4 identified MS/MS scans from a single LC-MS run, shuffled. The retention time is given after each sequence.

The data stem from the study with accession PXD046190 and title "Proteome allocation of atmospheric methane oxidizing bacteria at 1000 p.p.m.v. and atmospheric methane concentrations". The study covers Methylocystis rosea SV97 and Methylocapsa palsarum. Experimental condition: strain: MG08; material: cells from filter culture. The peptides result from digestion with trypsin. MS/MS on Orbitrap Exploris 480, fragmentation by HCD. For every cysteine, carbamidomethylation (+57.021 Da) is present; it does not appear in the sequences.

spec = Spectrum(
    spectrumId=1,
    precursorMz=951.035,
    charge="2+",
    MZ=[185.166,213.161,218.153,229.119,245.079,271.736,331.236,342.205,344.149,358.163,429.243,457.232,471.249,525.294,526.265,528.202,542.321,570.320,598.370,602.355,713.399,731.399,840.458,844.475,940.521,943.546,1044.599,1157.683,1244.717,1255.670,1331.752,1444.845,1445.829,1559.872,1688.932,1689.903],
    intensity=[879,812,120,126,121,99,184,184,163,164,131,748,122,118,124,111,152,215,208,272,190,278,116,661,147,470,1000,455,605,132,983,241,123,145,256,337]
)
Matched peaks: 218.153 (y2 +AK), 331.236 (y3 +L), 602.355 (y6 +AAE), 731.399 (y7 +E), 844.475 (y8 +L), 943.546 (y9 +V), 1044.599 (y10 +T), 1157.683 (y11 +L), 1244.717 (y12 +S), 1331.752 (y13 +S), 1444.845 (y14 +L), 1559.872 (y15 +D), 213.161 (b2 +IV), 342.205 (b3 +E), 457.232 (b4 +D), 570.320 (b5 +L), 185.166 (a2), 542.321 (a5), 229.119 (internal VE), 245.079 (internal ED), 344.149 (internal VED), 358.163 (internal EDL)
Assignment: IVEDLSSLTVLEAAELAK (very strong)
Eluted at 44.3 min

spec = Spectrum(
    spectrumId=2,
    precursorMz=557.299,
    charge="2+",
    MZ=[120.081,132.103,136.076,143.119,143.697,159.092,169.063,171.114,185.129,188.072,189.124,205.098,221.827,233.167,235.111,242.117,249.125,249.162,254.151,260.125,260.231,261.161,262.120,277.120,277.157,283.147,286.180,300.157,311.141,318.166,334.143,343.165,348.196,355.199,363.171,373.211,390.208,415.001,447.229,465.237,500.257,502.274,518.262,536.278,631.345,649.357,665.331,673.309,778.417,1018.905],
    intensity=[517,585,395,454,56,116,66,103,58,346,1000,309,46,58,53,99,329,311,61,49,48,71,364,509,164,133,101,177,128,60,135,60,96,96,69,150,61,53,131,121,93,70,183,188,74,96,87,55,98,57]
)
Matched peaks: 132.103 (y1 +L), 189.124 (y2 +G), 318.166 (y3 +E), 277.157 (b2 +YL), 465.237 (b4 +ST), 536.278 (b5 +A), 649.357 (b6 +L), 171.114 (y2-H2O), 300.157 (y3-H2O), 447.229 (b4-H2O), 518.262 (b5-H2O), 631.345 (b6-H2O), 778.417 (b7-H2O), 249.162 (a2), 185.129 (internal AL), 233.167 (internal LF-CO), 242.117 (internal STA-H2O), 249.125 (internal FE-CO), 260.125 (internal STA), 261.161 (internal LF), 277.120 (internal FE), 286.180 (internal TAL), 334.143 (internal FEG), 373.211 (internal LSTA), 120.081 (imm(F)), 136.076 (imm(Y))
Assignment: YLSTALFEGL (very strong)
Eluted at 47.4 min

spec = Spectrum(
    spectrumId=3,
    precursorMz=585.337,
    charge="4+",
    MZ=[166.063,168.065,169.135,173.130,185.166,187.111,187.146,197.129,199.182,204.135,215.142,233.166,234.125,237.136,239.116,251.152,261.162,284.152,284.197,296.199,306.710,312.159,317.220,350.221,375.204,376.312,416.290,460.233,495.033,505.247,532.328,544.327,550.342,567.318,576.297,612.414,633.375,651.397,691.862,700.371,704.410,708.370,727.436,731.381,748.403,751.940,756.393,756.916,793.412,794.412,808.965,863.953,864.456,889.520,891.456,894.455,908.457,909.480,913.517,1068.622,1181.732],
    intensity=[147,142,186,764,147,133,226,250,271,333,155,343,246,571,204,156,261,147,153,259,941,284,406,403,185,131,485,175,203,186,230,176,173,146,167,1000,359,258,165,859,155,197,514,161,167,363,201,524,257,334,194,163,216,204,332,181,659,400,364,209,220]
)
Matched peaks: 204.135 (y2 +GK), 317.220 (y3 +L), 416.290 (y4 +V), 612.414 (y6 +PV), 306.710 (y6++), 727.436 (y7 +D), 1068.622 (y10 +EIV), 1181.732 (y11 +L), 751.940 (y14++ +PSH), 808.965 (y15++ +N), 237.136 (b2 +VH), 350.221 (b3 +L), 550.342 (b5 +SL), 651.397 (b6 +T), 700.371 (b13++), 756.916 (b14++ +I), 863.953 (b16++ +VD), 187.111 (y2-NH3), 532.328 (b5-H2O), 633.375 (b6-H2O), 704.410 (b7-H2O), 691.862 (b13-NH3++), 748.403 (b14-NH3++), 169.135 (internal PV-CO), 187.146 (internal LT-CO), 197.129 (internal PV), 215.142 (internal LT), 251.152 (internal HL), 296.199 (internal PVV), 312.159 (internal VDP), 864.456 (b16++ 13C)
Assignment: VHLSLTANPSHLEIVDPVVLGK (very strong)
Eluted at 33.9 min

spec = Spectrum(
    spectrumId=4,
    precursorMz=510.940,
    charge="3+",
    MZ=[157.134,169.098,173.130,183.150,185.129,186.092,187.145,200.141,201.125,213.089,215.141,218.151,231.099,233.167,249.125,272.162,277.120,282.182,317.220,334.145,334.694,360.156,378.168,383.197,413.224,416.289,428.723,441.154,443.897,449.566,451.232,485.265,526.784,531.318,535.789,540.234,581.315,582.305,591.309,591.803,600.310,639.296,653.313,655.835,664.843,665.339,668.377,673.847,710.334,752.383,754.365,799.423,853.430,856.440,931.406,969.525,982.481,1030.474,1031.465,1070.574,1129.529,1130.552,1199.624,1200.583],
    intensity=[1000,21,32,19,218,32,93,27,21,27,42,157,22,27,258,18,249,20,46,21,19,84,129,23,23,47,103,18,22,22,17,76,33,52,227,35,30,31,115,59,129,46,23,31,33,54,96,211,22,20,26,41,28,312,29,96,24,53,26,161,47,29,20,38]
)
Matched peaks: 218.151 (y2 +AK), 317.220 (y3 +V), 416.289 (y4 +V), 531.318 (y5 +D), 668.377 (y6 +H), 334.694 (y6++), 799.423 (y7 +M), 856.440 (y8 +G), 428.723 (y8++), 969.525 (y9 +L), 485.265 (y9++), 1070.574 (y10 +T), 535.789 (y10++), 1199.624 (y11 +E), 600.310 (y11++), 673.847 (y12++ +F), 449.566 (y12+++), 185.129 (b2 +AI), 200.141 (y2-H2O), 201.125 (y2-NH3), 526.784 (y10-H2O++), 591.309 (y11-H2O++), 591.803 (y11-NH3++), 664.843 (y12-H2O++), 665.339 (y12-NH3++), 982.481 (b9-H2O), 157.134 (a2), 187.145 (internal TL-CO), 213.089 (internal ET-H2O), 215.141 (internal TL), 231.099 (internal ET), 249.125 (internal FE-CO), 272.162 (internal TLG), 277.120 (internal FE), 360.156 (internal FET-H2O), 378.168 (internal FET), 451.232 (internal HDVV)
Assignment: AIFETLGMHDVVAK (very strong)
Eluted at 31.8 min